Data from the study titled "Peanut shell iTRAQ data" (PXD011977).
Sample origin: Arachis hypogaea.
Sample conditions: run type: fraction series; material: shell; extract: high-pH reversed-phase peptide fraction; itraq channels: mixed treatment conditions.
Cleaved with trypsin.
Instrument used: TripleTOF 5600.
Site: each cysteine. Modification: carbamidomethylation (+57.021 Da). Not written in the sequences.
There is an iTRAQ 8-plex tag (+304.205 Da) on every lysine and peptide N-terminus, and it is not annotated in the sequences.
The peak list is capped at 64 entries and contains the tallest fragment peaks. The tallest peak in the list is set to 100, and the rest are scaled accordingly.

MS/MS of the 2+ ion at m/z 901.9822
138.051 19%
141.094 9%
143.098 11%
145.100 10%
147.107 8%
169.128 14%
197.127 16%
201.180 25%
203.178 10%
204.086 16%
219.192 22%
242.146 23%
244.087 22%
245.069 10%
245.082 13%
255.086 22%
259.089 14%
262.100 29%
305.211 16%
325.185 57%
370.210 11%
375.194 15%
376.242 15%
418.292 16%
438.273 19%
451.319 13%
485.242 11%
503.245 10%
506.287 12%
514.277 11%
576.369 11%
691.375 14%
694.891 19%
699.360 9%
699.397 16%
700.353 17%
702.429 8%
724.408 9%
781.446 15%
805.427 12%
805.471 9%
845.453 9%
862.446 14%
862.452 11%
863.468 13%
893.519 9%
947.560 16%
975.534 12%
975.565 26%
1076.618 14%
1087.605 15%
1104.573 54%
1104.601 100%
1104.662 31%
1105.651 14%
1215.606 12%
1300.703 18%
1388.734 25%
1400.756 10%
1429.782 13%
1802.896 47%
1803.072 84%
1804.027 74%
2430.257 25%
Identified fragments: y2 +QD (262.10); y3 +I (375.19); y4 +Q (503.25); y6 +PV (699.36); b1 +A (376.24); b3 +SI (576.37); b4 +D (691.38); b5 +N (805.43); b6 +G (862.45); b7 +L (975.53); b8 +E (1104.57); b10 +PV (1300.70); y2-H2O (244.09); y2-NH3 (245.08); y4-H2O (485.24); intact tag (305.21)
Proposed sequence: ASIDNGLEPVQIQD
ID confidence: 0.99
Elemental formula: C70[13C]7H127N20[15N]O28; Explained intensity: 21%; Backbone bonds with an ion: 10 of 13; Measured neutral mass: 1801.950 Da; Order not fixed by the main ion series: S2-I3, P9-V10, Q13-D14